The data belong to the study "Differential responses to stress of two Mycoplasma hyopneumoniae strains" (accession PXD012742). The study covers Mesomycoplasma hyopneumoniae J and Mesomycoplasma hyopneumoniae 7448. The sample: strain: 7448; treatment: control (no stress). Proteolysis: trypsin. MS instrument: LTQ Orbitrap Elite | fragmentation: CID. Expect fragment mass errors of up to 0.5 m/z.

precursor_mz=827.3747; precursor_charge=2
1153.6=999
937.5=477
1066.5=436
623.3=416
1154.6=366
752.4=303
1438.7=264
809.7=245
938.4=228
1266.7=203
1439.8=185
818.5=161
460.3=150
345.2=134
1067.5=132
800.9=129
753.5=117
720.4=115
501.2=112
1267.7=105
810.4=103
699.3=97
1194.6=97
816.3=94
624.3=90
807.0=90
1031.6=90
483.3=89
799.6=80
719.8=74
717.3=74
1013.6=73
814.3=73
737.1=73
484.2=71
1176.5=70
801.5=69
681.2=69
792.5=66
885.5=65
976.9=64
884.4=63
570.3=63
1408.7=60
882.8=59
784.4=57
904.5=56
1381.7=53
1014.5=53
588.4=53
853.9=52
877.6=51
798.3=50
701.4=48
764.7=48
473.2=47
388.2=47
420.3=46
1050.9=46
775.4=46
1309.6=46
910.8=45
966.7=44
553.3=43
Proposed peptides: {"SQGDLSENAEYDVAR": "99%"}
PTMs: none
Monoisotopic mass: 1652.7278 Da
Bonds covered: 11 of 14
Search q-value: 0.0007
Protein match: Transcription elongation factor GreA (greA, Q4A921)
Protein positions: 43-57
Protein's organism: Mesomycoplasma hyopneumoniae
Residues whose order the peaks leave open: S1-Q2, N8-A9, A14-R15
Fragment ions:
1153.6=999 (y10)
937.5=477 (y8)
1066.5=436 (y9)
623.3=416 (y5)
1154.6=366 (y10 13C)
752.4=303 (y6)
1438.7=264 (y13)
809.7=245 (?)
938.4=228 (y8 13C)
1266.7=203 (y11)
1439.8=185 (y13 13C)
818.5=161 (p-H2O^2)
460.3=150 (y4)
345.2=134 (y3)
1067.5=132 (y9 13C)
800.9=129 (?)
753.5=117 (y6 13C)
720.4=115 (?)
501.2=112 (b5)
1267.7=105 (y11 13C)
810.4=103 (?)
699.3=97 (b7-H2O)
1194.6=97 (b11)
816.3=94 (?)
624.3=90 (y5 13C)
807.0=90 (?)
1031.6=90 (?)
483.3=89 (b5-H2O)
799.6=80 (?)
719.8=74 (y13^2)
717.3=74 (b7)
1013.6=73 (b10-H2O)
814.3=73 (b8-NH3)
737.1=73 (?)
484.2=71 (?)
1176.5=70 (b11-H2O)
801.5=69 (?)
681.2=69 (?)
792.5=66 (?)
885.5=65 (b9-NH3)
976.9=64 (?)
884.4=63 (b9-H2O)
570.3=63 (b6-H2O)
1408.7=60 (b13)
882.8=59 (?)
784.4=57 (?)
904.5=56 (?)
1381.7=53 (y12)
1014.5=53 (?)
588.4=53 (b6)
853.9=52 (?)
877.6=51 (?)
798.3=50 (?)
701.4=48 (?)
764.7=48 (?)
473.2=47 (a5)
388.2=47 (b4)
420.3=46 (?)
1050.9=46 (?)
775.4=46 (?)
1309.6=46 (b12)
910.8=45 (?)
966.7=44 (?)
553.3=43 (?)